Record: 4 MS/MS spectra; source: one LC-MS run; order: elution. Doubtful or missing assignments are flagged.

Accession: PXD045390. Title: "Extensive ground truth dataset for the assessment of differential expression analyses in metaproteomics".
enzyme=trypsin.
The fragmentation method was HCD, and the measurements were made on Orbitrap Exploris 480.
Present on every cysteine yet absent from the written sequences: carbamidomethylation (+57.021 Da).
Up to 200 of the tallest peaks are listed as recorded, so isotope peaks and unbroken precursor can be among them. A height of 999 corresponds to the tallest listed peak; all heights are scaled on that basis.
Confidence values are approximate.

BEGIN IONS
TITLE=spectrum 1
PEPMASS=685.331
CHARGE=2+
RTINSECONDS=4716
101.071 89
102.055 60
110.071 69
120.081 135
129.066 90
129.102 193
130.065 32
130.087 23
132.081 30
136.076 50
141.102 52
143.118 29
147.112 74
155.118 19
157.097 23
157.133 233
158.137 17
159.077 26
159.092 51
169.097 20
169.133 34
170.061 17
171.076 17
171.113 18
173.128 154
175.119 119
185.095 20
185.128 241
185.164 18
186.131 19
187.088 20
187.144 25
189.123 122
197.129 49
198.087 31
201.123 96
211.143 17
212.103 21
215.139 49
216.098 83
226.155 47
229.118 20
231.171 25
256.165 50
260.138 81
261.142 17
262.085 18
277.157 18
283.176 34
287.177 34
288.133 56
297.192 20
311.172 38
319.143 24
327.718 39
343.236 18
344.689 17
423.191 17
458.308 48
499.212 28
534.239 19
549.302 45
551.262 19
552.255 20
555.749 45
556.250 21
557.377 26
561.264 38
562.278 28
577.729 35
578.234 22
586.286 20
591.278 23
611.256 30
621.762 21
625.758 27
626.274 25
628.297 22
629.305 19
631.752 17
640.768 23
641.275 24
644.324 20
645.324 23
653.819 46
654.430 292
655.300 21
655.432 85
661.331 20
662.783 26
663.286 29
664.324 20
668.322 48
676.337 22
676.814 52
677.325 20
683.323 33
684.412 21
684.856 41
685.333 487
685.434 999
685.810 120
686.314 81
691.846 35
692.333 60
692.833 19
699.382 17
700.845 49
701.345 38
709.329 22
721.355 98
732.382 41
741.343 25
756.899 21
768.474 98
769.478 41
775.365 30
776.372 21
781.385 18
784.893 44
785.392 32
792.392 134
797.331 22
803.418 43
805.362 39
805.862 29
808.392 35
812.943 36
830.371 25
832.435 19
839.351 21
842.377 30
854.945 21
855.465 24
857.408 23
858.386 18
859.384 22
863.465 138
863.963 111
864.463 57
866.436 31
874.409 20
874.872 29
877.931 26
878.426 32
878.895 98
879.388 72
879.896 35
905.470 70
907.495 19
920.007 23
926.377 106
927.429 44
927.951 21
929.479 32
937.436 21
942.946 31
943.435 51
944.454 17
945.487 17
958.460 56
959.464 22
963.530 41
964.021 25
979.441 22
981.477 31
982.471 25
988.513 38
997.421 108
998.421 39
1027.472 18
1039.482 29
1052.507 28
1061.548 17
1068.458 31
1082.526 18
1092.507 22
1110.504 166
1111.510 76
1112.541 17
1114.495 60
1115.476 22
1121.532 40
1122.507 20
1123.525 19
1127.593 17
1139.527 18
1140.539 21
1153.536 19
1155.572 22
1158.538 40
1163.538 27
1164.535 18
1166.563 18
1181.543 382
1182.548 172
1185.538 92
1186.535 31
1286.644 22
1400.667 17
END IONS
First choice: ALASDLSHADEALG [45%] / AIASDLSHADEALG [45%]
Mass alone cannot separate the I and L versions.
Neutral mass: 1368.647 Da
Peak identities (first sequence):
- immonium E, 102.055
- immonium H, 110.071
- a2+, 157.133
- a2+ isotope, 158.137
- y2-H2O+, 171.113
- b2+, 185.128
- b2+ isotope, 186.131
- y2+, 189.123
- b3+, 256.165
- b12++, 591.278
- prec-NH3++, 676.814
- prec++, 685.333
- b9+, 866.436
- y10+, 1027.472
- b11+, 1110.504
- b11+ isotope, 1111.510
- y11+, 1114.495
- b12-H2O+, 1163.538
- b12-H2O+ isotope, 1164.535
- b12+, 1181.543
- b12+ isotope, 1182.548
- y12+, 1185.538
- y12+ isotope, 1186.535

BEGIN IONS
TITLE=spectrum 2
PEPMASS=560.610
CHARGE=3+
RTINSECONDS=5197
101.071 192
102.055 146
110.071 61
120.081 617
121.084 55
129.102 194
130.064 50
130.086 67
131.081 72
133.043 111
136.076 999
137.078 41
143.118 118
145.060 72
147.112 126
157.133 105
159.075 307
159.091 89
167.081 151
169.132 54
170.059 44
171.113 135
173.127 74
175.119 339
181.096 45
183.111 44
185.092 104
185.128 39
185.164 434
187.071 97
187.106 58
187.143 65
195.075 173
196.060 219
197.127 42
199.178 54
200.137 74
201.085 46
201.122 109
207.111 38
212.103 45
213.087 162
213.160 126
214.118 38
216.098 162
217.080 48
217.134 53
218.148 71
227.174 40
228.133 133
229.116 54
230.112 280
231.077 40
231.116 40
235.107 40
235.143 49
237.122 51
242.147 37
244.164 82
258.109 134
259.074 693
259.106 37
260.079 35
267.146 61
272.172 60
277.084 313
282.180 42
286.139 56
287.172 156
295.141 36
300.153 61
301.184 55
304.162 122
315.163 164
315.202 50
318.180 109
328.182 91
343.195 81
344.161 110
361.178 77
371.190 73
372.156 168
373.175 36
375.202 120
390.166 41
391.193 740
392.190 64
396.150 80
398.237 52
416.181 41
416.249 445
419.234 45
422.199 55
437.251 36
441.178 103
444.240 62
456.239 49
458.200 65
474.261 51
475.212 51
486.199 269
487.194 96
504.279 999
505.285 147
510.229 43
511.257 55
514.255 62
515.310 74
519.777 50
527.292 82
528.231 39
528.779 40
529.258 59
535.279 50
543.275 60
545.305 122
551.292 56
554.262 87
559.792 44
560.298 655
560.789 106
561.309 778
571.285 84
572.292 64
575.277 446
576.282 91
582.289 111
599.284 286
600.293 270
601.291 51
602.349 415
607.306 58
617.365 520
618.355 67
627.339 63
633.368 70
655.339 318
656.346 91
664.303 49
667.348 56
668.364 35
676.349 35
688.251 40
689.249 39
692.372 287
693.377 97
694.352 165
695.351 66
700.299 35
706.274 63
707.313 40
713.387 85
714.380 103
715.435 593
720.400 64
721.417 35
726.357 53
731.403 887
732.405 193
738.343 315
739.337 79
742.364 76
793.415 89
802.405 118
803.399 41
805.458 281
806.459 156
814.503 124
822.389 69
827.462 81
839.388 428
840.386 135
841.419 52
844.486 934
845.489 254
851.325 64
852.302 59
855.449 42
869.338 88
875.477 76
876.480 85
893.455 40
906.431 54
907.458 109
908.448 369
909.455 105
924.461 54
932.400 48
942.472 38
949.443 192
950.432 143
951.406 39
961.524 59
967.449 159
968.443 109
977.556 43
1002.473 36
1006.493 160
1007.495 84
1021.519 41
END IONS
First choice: TGAIGEAIQTYAEAER [99%]
Share of listed intensity explained: 20%; Neutral mass: 1678.808 Da
Peak identities:
- immonium Q, 101.071
- immonium E, 102.055
- a2+, 131.081
- immonium Y, 136.076
- immonium Y isotope, 137.078
- b2+, 159.075
- y1+, 175.119
- b3-H2O+, 212.103
- b3+, 230.112
- b3+ isotope, 231.116
- int(GAI), 242.147
- int(GEA), 258.109
- int(IGE), 300.153
- y2+, 304.162
- a4+, 315.202
- b4+, 343.195
- int(AIGE), 371.190
- y3+, 375.202
- b6-H2O+, 511.257
- b6+, 529.258
- y5+, 575.277
- y5+ isotope, 576.282
- b7-H2O+, 582.289
- b8+, 713.387
- y6+, 738.343
- y7+, 839.388
- y7+ isotope, 840.386
- b10-H2O+, 924.461
- b10+, 942.472
- y8-H2O+, 949.443
- y8-NH3+, 950.432
- y8+, 967.449
Probable second peptide in the scan: EM(+15.99)LNILSER (2+, m/z 560.79): b2+ 277.084, b3+ 390.166, y3+ 391.193, y4+ 504.279, y5+ 617.365, y6+ 731.403, y7+ 844.486

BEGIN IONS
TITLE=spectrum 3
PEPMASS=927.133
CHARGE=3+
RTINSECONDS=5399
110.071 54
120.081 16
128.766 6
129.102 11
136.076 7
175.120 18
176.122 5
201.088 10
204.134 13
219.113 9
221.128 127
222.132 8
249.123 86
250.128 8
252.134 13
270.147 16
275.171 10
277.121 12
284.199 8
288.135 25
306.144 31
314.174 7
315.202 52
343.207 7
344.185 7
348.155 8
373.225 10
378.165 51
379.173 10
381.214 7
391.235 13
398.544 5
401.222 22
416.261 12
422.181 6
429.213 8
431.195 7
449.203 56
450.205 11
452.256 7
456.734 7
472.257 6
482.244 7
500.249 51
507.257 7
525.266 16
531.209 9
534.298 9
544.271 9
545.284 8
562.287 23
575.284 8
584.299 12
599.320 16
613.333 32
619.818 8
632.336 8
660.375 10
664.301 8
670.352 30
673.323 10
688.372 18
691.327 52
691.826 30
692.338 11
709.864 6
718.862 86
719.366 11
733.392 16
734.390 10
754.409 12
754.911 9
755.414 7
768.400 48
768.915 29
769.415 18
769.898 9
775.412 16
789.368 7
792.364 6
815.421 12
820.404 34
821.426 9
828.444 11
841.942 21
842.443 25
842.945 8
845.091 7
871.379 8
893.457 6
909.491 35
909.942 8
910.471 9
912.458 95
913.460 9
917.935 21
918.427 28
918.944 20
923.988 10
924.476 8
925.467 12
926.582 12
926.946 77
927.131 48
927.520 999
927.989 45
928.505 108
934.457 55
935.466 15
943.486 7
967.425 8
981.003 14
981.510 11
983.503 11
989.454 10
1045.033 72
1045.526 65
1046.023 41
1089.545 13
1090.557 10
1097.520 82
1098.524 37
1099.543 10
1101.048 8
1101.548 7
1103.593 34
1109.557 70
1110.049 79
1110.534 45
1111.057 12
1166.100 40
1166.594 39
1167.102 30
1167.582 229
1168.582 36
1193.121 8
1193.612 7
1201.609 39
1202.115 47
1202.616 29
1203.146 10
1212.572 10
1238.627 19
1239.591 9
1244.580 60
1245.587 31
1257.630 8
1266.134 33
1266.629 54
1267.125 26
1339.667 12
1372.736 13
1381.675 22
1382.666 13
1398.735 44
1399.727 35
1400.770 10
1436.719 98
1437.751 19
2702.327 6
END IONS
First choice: TFEALEGANRPIVHFYNSTSELQR [99%]
Share of listed intensity explained: 39%; Neutral mass: 2778.377 Da
Peak identities:
- immonium H, 110.071
- immonium F, 120.081
- immonium Y, 136.076
- y1+, 175.120
- y1+ isotope, 176.122
- int(EA), 201.088
- a2+, 221.128
- a2+ isotope, 222.132
- b2+, 249.123
- b2+ isotope, 250.128
- int(FEA), 348.155
- b3+, 378.165
- y3+, 416.261
- b4-H2O+, 431.195
- b4+, 449.203
- b4+ isotope, 450.205
- b5-H2O+, 544.271
- b5+, 562.287
- y5+, 632.336
- b6-H2O+, 673.323
- b6+, 691.327
- y6+, 733.392
- y6+ isotope, 734.390
- b14++, 768.400
- y7+, 820.404
- b15++, 841.942
- b15++ isotope, 842.443
- b15++ 2nd isotope, 842.945
- y15++, 923.988
- prec+++, 927.131
- y8+, 934.457
- y8+ isotope, 935.466
- y16++, 981.003
- y16++ isotope, 981.510
- y18++, 1045.033
- y18++ isotope, 1045.526
- y18++ 2nd isotope, 1046.023
- b10+, 1089.545
- b10+ isotope, 1090.557
- y9+, 1097.520
- y9+ isotope, 1098.524
- y19-NH3++, 1101.048
- y19-NH3++ isotope, 1101.548
- y19++, 1109.557
- y19++ isotope, 1110.049
- y20++, 1166.100
- y20++ isotope, 1166.594
- y20++ 2nd isotope, 1167.102
- y21++, 1201.609
- y21++ isotope, 1202.115
- y21++ 2nd isotope, 1202.616
- y10+, 1244.580
- y10+ isotope, 1245.587
- y22-NH3++, 1257.630
- y22++, 1266.134
- y22++ isotope, 1266.629
- y22++ 2nd isotope, 1267.125
- y23++, 1339.667
- b13+, 1398.735
- b13+ isotope, 1399.727

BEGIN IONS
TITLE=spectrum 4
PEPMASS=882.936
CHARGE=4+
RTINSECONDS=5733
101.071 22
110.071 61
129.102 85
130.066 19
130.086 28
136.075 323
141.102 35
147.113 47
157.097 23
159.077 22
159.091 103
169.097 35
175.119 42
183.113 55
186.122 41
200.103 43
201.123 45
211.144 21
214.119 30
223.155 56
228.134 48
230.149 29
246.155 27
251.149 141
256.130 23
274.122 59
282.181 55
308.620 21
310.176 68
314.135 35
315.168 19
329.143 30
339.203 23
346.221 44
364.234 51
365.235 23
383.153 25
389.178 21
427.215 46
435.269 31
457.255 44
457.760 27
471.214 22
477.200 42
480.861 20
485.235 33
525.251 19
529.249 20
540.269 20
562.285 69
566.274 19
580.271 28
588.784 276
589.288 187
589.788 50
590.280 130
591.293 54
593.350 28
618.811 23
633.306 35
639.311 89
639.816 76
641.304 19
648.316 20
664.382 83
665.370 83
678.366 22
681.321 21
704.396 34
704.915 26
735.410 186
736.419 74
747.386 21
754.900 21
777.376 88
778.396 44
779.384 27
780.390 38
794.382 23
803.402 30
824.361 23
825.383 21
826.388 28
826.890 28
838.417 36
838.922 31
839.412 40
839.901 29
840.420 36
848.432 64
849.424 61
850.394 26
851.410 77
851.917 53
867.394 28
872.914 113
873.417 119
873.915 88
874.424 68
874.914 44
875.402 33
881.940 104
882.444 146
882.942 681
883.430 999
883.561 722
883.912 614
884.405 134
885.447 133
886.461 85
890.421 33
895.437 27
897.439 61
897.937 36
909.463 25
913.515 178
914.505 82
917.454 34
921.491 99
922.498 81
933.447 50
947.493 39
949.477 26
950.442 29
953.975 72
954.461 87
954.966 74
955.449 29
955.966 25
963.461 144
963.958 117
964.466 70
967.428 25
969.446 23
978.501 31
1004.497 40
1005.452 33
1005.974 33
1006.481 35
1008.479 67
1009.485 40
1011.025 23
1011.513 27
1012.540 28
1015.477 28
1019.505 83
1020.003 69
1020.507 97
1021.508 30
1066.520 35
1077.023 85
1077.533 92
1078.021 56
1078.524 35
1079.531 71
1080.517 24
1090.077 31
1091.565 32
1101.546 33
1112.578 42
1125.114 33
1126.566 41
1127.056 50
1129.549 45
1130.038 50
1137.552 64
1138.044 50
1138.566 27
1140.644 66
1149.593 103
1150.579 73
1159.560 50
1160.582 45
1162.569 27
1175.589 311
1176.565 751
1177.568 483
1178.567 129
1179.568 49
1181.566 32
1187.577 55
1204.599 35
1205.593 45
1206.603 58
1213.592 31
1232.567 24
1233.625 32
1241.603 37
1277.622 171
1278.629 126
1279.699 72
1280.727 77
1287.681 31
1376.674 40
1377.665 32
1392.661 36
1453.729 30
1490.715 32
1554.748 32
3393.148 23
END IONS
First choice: HLIASAAAWGGNPDKDASYLNVTPANNDGNAIYK [99%]
Share of listed intensity explained: 43%; Neutral mass: 3527.715 Da
Peak identities:
- immonium H, 110.071
- y1-H2O+, 129.102
- y1-NH3+, 130.086
- immonium Y, 136.075
- int(PA-CO), 141.102
- y1+, 147.113
- int(AS), 159.077
- immonium W, 159.091
- int(PA), 169.097
- int(VT-H2O), 183.113
- int(NV-CO), 186.122
- int(VT), 201.123
- int(NV), 214.119
- a2+, 223.155
- int(LN), 228.134
- b2+, 251.149
- y2+, 310.176
- int(KDA), 315.168
- b3-H2O+, 346.221
- b3+, 364.234
- b3+ isotope, 365.235
- b4+, 435.269
- y10++, 540.269
- y11-NH3++, 580.271
- y11++, 588.784
- y11++ isotope, 589.288
- y11++ 2nd isotope, 589.788
- b6+, 593.350
- y12++, 639.311
- y12++ isotope, 639.816
- b7+, 664.382
- y6+, 665.370
- b14++, 681.321
- b8+, 735.410
- b8+ isotope, 736.419
- y7+, 780.390
- b16-NH3++, 794.382
- b17++, 838.417
- b17++ isotope, 838.922
- b18-H2O++, 872.914
- b18-H2O++ isotope, 873.417
- b18-H2O++ 2nd isotope, 873.915
- b18-H2O++ 3rd isotope, 874.424
- b9+, 921.491
- b9+ isotope, 922.498
- y18-H2O++, 953.975
- b19-H2O++, 954.461
- b19-H2O++ isotope, 954.966
- b28+++, 955.449
- b19++, 963.461
- b19++ isotope, 963.958
- b19++ 2nd isotope, 964.466
- b10+, 978.501
- y9+, 1008.479
- y9+ isotope, 1009.485
- y19++, 1020.507
- b21++, 1077.023
- b21++ isotope, 1077.533
- y10+, 1079.531
- b22++, 1126.566
- b12+, 1149.593
- y11-NH3+, 1159.560
- y11+, 1176.565
- y11+ isotope, 1177.568
- y11+ 2nd isotope, 1178.567
- y11+ 3rd isotope, 1179.568
- y22-H2O++, 1181.566
- y12+, 1277.622
- y12+ isotope, 1278.629
- y13+, 1376.674
- y14+, 1490.715